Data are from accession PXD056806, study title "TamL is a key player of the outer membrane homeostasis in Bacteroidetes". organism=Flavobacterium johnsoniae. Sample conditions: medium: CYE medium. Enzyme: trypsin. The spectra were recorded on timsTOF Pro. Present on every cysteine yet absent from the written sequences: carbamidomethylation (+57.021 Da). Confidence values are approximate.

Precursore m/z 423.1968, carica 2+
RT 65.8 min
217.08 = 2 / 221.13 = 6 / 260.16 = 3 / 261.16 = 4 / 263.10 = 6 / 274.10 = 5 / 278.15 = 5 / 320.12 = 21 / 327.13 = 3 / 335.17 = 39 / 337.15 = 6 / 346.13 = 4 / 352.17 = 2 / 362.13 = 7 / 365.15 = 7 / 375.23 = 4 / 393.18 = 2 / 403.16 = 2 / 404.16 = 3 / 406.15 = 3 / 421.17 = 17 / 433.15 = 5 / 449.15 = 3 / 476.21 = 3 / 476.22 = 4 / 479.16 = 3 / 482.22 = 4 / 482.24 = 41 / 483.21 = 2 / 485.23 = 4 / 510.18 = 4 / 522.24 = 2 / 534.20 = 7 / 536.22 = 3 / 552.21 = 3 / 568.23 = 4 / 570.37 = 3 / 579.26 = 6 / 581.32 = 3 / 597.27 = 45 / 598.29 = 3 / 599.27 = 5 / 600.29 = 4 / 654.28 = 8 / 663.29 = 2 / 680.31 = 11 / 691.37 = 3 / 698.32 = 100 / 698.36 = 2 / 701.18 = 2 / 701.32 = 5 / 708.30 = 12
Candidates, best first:
1) FTDFGMK, probability 99%
Formula: C39H56N8O11S
Mass error: +0.1 ppm
Explained intensity: 65%
Backbone bonds with an ion: 5 of 6
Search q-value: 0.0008
Species: Flavobacterium johnsoniae
Precursor neutral mass: 844.379 Da
Cleavage: one end was not made by the enzyme
Order not fixed by the main ion series: M6-K7
Marked peaks:
ion	m/z
y2	278.15
y3	335.17
y4	482.24
y5	597.27
y6	698.32
b5	568.23
y5-H2O	579.26
y6-H2O	680.31
a2	221.13
int(DFG)	320.12
int(TDFG)	421.17